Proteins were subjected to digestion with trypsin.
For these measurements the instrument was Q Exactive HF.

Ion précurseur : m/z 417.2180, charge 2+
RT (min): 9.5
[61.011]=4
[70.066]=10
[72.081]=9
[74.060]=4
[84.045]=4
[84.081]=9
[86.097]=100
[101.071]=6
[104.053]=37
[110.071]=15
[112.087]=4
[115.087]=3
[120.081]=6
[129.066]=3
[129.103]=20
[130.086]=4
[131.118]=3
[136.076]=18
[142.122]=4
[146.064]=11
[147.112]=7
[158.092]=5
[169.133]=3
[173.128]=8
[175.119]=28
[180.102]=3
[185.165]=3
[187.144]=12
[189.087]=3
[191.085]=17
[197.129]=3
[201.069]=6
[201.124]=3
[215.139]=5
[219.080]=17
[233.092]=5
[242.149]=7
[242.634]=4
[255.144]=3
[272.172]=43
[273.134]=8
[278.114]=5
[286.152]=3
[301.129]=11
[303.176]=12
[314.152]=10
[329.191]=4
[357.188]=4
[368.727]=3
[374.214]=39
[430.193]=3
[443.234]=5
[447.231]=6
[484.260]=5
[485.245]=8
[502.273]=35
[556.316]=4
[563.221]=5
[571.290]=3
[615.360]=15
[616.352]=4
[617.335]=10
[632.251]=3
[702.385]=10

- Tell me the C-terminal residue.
  The residue is arginine (R).

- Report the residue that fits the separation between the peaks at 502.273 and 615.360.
  The separation is 113.087, consistent with leucine or isoleucine (L/I) at residue mass 113.084.

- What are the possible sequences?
  * MSIQAGAR: very strong, 99%

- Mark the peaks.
  imm(Q-NH3)	84.045
imm(L/I)	86.097
imm(Q)	101.071
imm(M)	104.053
imm(R-NH3)	112.087
internal AG	129.066
y1-NH3	158.092
internal SI-CO	173.128
y1	175.119
a2	191.085
b2-H2O	201.069
internal SI	201.124
b2	219.080
internal IQ	242.149
y3-NH3	286.152
y3	303.176
b3-H2O	314.152
y4-NH3	357.188
y4	374.214
y5-NH3	485.245
y5	502.273
y6	615.360
y7	702.385